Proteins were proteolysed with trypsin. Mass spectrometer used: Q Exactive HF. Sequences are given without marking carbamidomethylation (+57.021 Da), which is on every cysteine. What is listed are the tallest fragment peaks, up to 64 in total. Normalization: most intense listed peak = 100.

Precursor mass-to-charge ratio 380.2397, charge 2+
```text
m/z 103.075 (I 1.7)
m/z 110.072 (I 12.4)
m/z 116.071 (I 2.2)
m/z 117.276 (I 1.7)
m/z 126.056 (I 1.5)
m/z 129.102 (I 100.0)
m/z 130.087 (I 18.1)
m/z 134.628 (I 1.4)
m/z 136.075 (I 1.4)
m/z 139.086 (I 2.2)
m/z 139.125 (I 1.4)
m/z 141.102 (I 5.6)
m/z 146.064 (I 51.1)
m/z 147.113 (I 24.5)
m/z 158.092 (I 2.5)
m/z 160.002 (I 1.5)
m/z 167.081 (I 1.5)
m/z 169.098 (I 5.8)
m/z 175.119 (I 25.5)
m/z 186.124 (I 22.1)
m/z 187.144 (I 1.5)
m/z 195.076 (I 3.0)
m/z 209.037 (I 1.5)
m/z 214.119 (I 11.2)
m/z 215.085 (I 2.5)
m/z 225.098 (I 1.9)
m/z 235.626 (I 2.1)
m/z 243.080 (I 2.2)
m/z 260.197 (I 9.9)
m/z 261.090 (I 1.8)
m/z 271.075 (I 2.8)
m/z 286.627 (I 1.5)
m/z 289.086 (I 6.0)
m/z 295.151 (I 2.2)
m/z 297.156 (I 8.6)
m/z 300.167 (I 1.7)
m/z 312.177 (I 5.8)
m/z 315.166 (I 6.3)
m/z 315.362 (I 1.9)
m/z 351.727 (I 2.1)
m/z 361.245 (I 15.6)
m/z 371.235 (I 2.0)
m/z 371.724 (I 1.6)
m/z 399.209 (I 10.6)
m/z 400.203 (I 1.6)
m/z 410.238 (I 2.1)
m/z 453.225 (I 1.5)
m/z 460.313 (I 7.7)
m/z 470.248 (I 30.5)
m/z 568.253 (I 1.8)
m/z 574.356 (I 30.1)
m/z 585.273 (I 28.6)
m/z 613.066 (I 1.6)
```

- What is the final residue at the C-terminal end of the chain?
  It is lysine (K).

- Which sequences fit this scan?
  GKNVTLK [99%]

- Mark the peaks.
  129.102  y1-H2O
130.087  y1-NH3
147.113  y1
169.098  b2-NH3
186.124  b2
260.197  y2
297.156  int. NVT-H2O
300.167  b3
315.166  int. NVT
351.727  y6 2+
361.245  y3
371.235  precursor-H2O 2+
371.724  precursor-NH3 2+
460.313  y4
574.356  y5

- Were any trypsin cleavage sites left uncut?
  1: after K2.

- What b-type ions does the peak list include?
  b2 and b3.

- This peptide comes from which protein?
  Nucleosome assembly protein 1-like 1 (NAP1L1, P55209), residues 265 to 271; it is shared, with other genes numbering 1.

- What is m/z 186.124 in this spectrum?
  The identity of the m/z 186.124 peak is b2: the first 2 residues (GK), charge 1+.